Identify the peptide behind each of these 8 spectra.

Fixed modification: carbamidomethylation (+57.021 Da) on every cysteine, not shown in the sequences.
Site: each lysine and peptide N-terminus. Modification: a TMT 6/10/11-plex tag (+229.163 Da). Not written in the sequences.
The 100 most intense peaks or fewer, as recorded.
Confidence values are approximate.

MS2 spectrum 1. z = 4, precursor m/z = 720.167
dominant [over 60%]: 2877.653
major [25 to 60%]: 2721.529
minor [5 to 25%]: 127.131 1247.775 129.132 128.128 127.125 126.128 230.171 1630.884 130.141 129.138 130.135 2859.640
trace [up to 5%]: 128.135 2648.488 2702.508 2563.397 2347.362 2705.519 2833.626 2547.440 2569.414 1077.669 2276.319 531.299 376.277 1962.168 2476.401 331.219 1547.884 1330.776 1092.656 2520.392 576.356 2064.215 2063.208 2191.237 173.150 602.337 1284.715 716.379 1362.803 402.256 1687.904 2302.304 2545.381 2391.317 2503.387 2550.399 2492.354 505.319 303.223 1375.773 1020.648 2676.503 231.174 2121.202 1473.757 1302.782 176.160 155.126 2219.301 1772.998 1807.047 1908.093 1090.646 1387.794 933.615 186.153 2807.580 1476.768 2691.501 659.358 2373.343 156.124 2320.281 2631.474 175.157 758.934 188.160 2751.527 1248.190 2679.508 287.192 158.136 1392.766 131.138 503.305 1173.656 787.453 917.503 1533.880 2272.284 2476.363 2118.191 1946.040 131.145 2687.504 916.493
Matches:
* TAEAGGVTGKGQDGIGSKAEK, probability 99%
Molecular formula: C112[13C]16H217N29[15N]4O40 | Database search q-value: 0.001 | Protein match: Poly [ADP-ribose] polymerase 1 (PARP1, P09874) | Residues: 88-108
Assignments: tag reporter 126.128, tag reporter 127.125, tag reporter 127.131, tag reporter 128.128, tag reporter 128.135, tag reporter 129.132, tag reporter 129.138, tag reporter 130.135, tag reporter 130.141, tag reporter 131.138, tag reporter 131.145, intact tag 230.171, intact tag M+1 231.174, a1 303.223, b1 331.219, y1 376.277, b2 402.256, a3 503.305, y2 505.319, b3 531.299, y3 576.356, b4 602.337, b5 659.358, b6 716.379, b8 916.493, b8 M+1 917.503, y4 933.615, y5 1020.648, y6 1077.669, y8 1247.775, a10 1302.782, b10 1330.776, y9 1362.803, b11 1387.794, y11 1547.884, b13 1630.884, b14 1687.904, y13 1962.168, y14 2063.208, y14 M+1 2064.215, y16 2219.301, y17 2276.319, b18 2302.304, y18 2347.362, b19 2373.343, y19 2476.401, y20 2547.440, p 2877.653

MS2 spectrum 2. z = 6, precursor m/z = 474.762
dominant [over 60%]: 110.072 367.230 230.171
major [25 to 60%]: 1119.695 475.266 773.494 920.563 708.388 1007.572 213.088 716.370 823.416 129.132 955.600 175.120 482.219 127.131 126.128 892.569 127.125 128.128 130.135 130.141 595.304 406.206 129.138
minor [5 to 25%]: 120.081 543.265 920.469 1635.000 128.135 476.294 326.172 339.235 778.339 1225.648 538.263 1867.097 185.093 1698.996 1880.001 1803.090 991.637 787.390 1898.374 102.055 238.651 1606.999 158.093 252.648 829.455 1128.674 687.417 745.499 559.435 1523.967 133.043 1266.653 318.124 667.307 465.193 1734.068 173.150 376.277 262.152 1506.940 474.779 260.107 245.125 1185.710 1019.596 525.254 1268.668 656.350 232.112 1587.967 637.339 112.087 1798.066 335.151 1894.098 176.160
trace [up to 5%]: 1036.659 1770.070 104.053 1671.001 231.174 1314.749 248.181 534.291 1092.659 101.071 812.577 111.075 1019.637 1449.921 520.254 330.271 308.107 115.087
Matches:
* KM[Oxidation]GIDHKGQVCVMIHSGSR, probability 99%
Molecular formula: C112[13C]12H210N33[15N]3O33S3 | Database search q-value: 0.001 | Protein match: RNA-splicing ligase RtcB homolog (RTCB, Q9Y3I0) | Residues: 245-263
Assignments: imm(Q) 101.071, imm(M) 104.053, imm(H) 110.072, imm(H) M+1 111.075, imm(R-NH3) 112.087, tag reporter 126.128, tag reporter 127.125, tag reporter 127.131, tag reporter 128.128, tag reporter 128.135, tag reporter 129.132, tag reporter 129.138, tag reporter 130.135, tag reporter 130.141, imm(C(cam)) 133.043, y1-NH3 158.093, y1 175.120, intact tag 230.171, intact tag M+1 231.174, y2-NH3 245.125, y2 262.152, y4 406.206, y5-H2O 525.254, y5 543.265, a1 559.435, y6 656.350, y7 787.390, b5-CH4SO 955.600, b5 1019.596, b6-CH4SO 1092.659, b7-CH4SO 1449.921, b8-CH4SO 1506.940, b9-CH4SO 1635.000, a9 1671.001, b9 1698.996, b10-CH4SO 1734.068, a10 1770.070, b10 1798.066, b11-CH4SO 1894.098

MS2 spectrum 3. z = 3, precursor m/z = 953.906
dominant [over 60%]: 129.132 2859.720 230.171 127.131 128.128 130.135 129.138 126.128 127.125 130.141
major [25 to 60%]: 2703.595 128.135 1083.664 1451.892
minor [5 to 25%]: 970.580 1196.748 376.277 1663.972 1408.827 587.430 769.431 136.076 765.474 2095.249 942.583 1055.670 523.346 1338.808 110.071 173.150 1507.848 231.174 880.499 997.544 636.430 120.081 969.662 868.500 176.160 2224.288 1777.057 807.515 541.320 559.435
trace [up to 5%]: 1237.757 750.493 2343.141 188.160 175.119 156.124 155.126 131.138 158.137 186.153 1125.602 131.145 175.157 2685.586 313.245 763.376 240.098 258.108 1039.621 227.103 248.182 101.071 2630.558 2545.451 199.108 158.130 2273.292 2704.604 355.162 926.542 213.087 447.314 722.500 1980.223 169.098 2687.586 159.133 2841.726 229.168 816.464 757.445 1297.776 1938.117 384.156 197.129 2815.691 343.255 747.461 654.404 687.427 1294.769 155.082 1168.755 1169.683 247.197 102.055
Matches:
* KYGYILPDITKDELFK, probability 99%
Molecular formula: C125[13C]16H223N23[15N]4O34 | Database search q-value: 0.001 | Protein match: Large ribosomal subunit protein uL15m (MRPL15, Q9P015) | Residues: 239-254
Assignments: imm(E) 102.055, imm(F) 120.081, tag reporter 126.128, tag reporter 127.125, tag reporter 127.131, tag reporter 128.128, tag reporter 128.135, tag reporter 129.132, tag reporter 129.138, tag reporter 130.135, tag reporter 130.141, tag reporter 131.138, tag reporter 131.145, imm(Y) 136.076, intact tag 230.171, intact tag M+1 231.174, y1 376.277, internal YGY 384.156, y2 523.346, a1 559.435, b1 587.430, y3 636.430, internal DITK 687.427, a2 722.500, y4-H2O 747.461, b2 750.493, y4 765.474, b3 807.515, y5 880.499, a4 942.583, b4 970.580, b12-NH3^2+ 1039.621, a5 1055.670, b5 1083.664, a6 1168.755, b6 1196.748, y6 1237.757, y7 1338.808, b8 1408.827, y8 1451.892, y10 1663.972, y11 1777.057, b11 1980.223, b12 2095.249, b13 2224.288, y15 2273.292, p 2859.720

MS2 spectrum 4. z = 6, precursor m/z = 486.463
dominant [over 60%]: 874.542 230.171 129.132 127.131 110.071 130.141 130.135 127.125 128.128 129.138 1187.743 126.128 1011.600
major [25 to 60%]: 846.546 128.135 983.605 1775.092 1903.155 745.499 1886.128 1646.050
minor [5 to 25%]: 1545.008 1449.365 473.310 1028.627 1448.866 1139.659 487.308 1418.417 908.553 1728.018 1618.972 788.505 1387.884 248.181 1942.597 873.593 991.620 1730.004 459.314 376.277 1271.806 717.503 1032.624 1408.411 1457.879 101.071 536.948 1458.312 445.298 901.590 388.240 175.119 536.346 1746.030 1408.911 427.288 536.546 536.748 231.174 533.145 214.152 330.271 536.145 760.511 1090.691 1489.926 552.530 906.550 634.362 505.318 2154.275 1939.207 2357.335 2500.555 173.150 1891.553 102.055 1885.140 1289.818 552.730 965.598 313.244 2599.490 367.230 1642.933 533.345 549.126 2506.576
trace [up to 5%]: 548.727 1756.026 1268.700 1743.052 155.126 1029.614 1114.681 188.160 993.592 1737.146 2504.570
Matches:
* SAKEHQETKPVKEEK, probability 99%
Molecular formula: C115[13C]20H226N27[15N]5O37 | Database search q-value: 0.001 | Protein match: E3 ubiquitin-protein ligase RBBP6 (RBBP6, Q7Z6E9) | Residues: 1095-1109
Assignments: imm(Q) 101.071, imm(E) 102.055, imm(H) 110.071, tag reporter 126.128, tag reporter 127.125, tag reporter 127.131, tag reporter 128.128, tag reporter 128.135, tag reporter 129.132, tag reporter 129.138, tag reporter 130.135, tag reporter 130.141, intact tag 230.171, intact tag M+1 231.174, y1 376.277, b2 388.240, internal TK 459.314, y2-H2O 487.308, y2 505.318, y3 634.362, a3 717.503, b3 745.499, a4 846.546, b4 874.542, a5 983.605, y4 991.620, b5-H2O 993.592, b5 1011.600, y5 1090.691, b6 1139.659, y6 1187.743, b7 1268.700, y7 1545.008, y8 1646.050, y9 1775.092, y10-H2O 1885.140, y10-NH3 1886.128, y10 1903.155

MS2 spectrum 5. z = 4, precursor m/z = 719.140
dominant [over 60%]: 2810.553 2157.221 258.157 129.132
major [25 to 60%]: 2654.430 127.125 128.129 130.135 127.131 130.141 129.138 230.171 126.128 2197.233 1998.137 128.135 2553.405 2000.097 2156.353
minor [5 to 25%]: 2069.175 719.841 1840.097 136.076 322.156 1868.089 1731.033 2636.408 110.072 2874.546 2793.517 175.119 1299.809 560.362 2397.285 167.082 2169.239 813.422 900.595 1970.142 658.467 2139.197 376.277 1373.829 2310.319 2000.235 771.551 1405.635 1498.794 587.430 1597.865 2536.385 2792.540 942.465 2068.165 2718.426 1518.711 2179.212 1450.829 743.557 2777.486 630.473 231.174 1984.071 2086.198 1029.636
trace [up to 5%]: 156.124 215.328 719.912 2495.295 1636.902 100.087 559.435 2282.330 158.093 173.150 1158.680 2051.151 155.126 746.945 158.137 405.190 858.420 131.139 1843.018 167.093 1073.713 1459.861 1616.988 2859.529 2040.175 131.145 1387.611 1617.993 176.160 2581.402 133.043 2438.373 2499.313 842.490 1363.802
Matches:
* KALEEETKNHEAQIQDM[Oxidation]R, probability 90%
Molecular formula: C113[13C]12H208N31[15N]3O40S | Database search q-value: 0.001 | Protein match: Myosin-10 (MYH10, P35580) | Residues: 1181-1198
Assignments: imm(H) 110.072, tag reporter 126.128, tag reporter 127.125, tag reporter 127.131, tag reporter 128.129, tag reporter 128.135, tag reporter 129.132, tag reporter 129.138, tag reporter 130.135, tag reporter 130.141, tag reporter 131.139, tag reporter 131.145, y1-NH3 158.093, y1 175.119, intact tag 230.171, intact tag M+1 231.174, y2-CH4SO 258.157, y2 322.156, a1 559.435, b1 587.430, a2 630.473, b2 658.467, a3 743.557, b3 771.551, y7-CH4SO 813.422, b4 900.595, y8-CH4SO 942.465, b5 1029.636, b6 1158.680, b8 1616.988, b8 M+1 1617.993, b9 1731.033, a10 1840.097, b10 1868.089, a12 2040.175, b12-NH3 2051.151, b12 2068.165, b13-NH3 2179.212

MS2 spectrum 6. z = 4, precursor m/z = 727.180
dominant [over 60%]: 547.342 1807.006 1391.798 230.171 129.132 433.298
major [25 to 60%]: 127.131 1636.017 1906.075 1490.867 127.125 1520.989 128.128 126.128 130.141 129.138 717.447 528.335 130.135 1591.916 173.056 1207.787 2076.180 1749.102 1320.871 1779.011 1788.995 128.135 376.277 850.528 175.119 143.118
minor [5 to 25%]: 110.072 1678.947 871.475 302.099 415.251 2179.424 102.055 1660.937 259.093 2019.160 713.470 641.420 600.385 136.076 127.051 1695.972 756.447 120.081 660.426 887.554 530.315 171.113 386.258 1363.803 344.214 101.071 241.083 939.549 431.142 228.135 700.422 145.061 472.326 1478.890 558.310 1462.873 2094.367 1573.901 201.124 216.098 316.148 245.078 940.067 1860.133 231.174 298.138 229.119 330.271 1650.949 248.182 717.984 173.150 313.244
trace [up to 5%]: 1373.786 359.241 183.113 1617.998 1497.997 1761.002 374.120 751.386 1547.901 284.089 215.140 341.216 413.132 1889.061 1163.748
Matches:
* NAIIDDYKVTSQVLGLGINGK, probability 99%
Molecular formula: C122[13C]12H224N29[15N]3O38 | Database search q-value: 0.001 | Protein match: MAP kinase-activated protein kinase 2 (MAPKAPK2, P49137) | Residues: 57-77
Assignments: imm(Q) 101.071, tag reporter 126.128, tag reporter 127.125, tag reporter 127.131, tag reporter 128.128, tag reporter 128.135, tag reporter 129.132, tag reporter 129.138, tag reporter 130.135, tag reporter 130.141, imm(Y) 136.076, internal LG-CO 143.118, internal LG 171.113, internal VT-H2O 183.113, internal VT 201.124, internal SQ 216.098, internal QV 228.135, internal ID 229.119, intact tag 230.171, intact tag M+1 231.174, b1 344.214, y1 376.277, b2 415.251, y2 433.298, b3 528.335, y3-NH3 530.315, y3 547.342, b4 641.420, y4 660.426, y5-NH3 700.422, y5 717.447, internal DDYK 751.386, b5 756.447, b6 871.475, y7 887.554, a8 1363.803, b8-H2O 1373.786, b8 1391.798, a9 1462.873, b9 1490.867, b10-H2O 1573.901, b10 1591.916, a11 1650.949, b11-H2O 1660.937, b11 1678.947, a12 1779.011, b12-H2O 1788.995, b12 1807.006, b13-NH3 1889.061, b13 1906.075, b14 2019.160, b15 2076.180

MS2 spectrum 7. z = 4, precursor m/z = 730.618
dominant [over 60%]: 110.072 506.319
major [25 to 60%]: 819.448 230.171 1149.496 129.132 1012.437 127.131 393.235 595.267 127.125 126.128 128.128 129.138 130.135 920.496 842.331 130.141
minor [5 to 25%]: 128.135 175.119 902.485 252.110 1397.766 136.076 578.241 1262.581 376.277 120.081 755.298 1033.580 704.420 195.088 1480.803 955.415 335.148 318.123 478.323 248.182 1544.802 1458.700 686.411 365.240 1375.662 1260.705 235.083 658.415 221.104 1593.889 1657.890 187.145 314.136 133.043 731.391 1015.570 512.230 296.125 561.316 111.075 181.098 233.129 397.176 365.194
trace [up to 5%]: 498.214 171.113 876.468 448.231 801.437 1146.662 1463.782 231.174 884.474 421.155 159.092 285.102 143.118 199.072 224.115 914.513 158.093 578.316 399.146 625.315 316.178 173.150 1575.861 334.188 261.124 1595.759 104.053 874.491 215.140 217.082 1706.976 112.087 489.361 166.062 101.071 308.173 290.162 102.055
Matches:
* YLPTDTLLNHM[Oxidation]LIHGLSCPYCR, probability 99%
Molecular formula: C126[13C]4H204N33[15N]O36S3 | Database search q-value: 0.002 | Protein match: Activity-dependent neuroprotector homeobox protein (ADNP, Q9H2P0) | Residues: 497-518
Assignments: imm(M) 104.053, imm(H) 110.072, imm(H) M+1 111.075, imm(R-NH3) 112.087, tag reporter 126.128, tag reporter 127.125, tag reporter 127.131, tag reporter 128.128, tag reporter 128.135, tag reporter 129.132, tag reporter 129.138, tag reporter 130.135, tag reporter 130.141, imm(C(cam)) 133.043, imm(Y) 136.076, internal GL-CO 143.118, y1-NH3 158.093, internal GL 171.113, y1 175.119, internal TL-CO 187.145, internal HG 195.088, internal TD-H2O 199.072, internal TL 215.140, internal TD 217.082, internal NH-CO 224.115, intact tag 230.171, intact tag M+1 231.174, internal PY-CO 233.129, internal NH 252.110, internal PY 261.124, internal HM[Oxidation] 285.102, internal PTD-H2O 296.125, internal IHG 308.173, internal PTD 314.136, y2-NH3 318.123, y2 335.148, internal LNH 365.194, a1 365.240, b1 393.235, internal NHM[Oxidation] 399.146, internal CPY 421.155, a2 478.323, y3 498.214, b2 506.319, internal LNHM[Oxidation] 512.230, y4-NH3 578.241, y4 595.267, b4-H2O 686.411, b4 704.420, y5 755.298, b5-H2O 801.437, b5 819.448, y6 842.331, b6-H2O 902.485, b6 920.496, y7 955.415, y8 1012.437, b7-H2O 1015.570, b7 1033.580, b8 1146.662, y9 1149.496, b9 1260.705, y10 1262.581, y11 1375.662, b10 1397.766, y12-CH4SO 1458.700, b11-CH4SO 1480.803, b11 1544.802, b12-CH4SO 1593.889, y13-CH4SO 1595.759, b12 1657.890, b13-CH4SO 1706.976

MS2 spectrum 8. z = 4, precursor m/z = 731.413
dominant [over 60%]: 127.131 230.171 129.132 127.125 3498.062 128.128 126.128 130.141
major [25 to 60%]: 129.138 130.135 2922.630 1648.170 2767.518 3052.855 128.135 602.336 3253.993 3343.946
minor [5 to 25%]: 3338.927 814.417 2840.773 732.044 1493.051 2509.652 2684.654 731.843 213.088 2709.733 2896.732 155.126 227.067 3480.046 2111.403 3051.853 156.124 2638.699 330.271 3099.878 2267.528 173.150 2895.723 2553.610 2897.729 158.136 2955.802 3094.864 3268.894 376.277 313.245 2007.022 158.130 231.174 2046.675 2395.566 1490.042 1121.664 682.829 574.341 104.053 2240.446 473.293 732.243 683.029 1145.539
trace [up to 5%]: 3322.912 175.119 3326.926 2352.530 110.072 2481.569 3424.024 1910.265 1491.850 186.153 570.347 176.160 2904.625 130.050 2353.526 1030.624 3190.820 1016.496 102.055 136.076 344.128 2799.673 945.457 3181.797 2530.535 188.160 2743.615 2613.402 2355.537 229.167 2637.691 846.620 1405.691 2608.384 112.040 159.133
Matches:
* LYKEELEQTYHAKLENAR, probability 90%
Molecular formula: C123[13C]12H215N30[15N]3O38 | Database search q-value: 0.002 | Protein match: Lamin-B1 (LMNB1, P20700) | Residues: 259-276
Assignments: imm(E) 102.055, imm(H) 110.072, tag reporter 126.128, tag reporter 127.125, tag reporter 127.131, tag reporter 128.128, tag reporter 128.135, tag reporter 129.132, tag reporter 129.138, tag reporter 130.135, tag reporter 130.141, imm(Y) 136.076, y1 175.119, intact tag 230.171, intact tag M+1 231.174, y7 1030.624, b5 1121.664, b8 1491.850, p 2922.630

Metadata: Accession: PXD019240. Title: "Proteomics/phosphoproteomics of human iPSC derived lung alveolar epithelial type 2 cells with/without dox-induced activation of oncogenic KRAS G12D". The biological source of the sample is Homo sapiens. For digestion, trypsin was used. Instrument: Q Exactive HF-X. Charge deconvolution was applied to those fragments whose charge was readable.